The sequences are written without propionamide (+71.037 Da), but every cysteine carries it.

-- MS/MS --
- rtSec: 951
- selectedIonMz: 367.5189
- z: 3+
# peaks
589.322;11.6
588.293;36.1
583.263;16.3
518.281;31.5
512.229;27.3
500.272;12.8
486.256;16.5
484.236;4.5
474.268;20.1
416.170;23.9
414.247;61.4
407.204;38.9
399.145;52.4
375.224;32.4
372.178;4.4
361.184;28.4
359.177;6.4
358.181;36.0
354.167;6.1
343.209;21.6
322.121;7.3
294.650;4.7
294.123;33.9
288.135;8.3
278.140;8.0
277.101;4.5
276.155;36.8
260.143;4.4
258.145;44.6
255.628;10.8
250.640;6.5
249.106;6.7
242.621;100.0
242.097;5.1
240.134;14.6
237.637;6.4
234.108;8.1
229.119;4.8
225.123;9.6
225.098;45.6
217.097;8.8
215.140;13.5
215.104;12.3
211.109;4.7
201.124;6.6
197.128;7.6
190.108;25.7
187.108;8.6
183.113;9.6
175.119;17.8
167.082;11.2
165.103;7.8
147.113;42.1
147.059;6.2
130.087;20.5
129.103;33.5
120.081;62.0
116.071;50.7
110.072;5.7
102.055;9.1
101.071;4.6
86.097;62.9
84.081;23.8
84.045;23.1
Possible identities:
- SHCIAE(+14.02)VEK, 0.90
Monoisotopic mass: 1099.5332 Da; Explained intensity: 42%; Bonds covered: 7 of 8; Source protein: Albumin (ALB, P02769); Location: 310-318; Protein's organism: Bos taurus
Ions assigned:
147.113 y1
276.155 y2
375.224 y3
518.281 y4
589.322 y5
225.098 b2
399.145 b3
512.229 b4
583.263 b5
129.103 y1-H2O
130.087 y1-NH3
258.145 y2-H2O
500.272 y4-H2O
250.640 y4-H2O^2
484.236 a4
354.167 E(+14.02)VE-H2O internal
359.177 CIA internal
372.178 E(+14.02)VE internal
84.045 Imm-E-H2O
84.081 Imm-K-NH3
86.097 Imm-L/I
102.055 Imm-E
110.072 Imm-H

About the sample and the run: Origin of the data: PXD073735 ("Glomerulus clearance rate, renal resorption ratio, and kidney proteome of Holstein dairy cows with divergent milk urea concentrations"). The sample originates from Bos taurus. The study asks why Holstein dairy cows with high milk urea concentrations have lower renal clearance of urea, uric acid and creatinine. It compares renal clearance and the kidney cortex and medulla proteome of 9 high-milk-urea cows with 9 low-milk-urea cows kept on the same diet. The sample: strain: German Holstein; material: kidney cortex and medulla; medium: total mixed ration, 15% crude protein. Protein cleavage by trypsin. MS instrument: Q Exactive HF.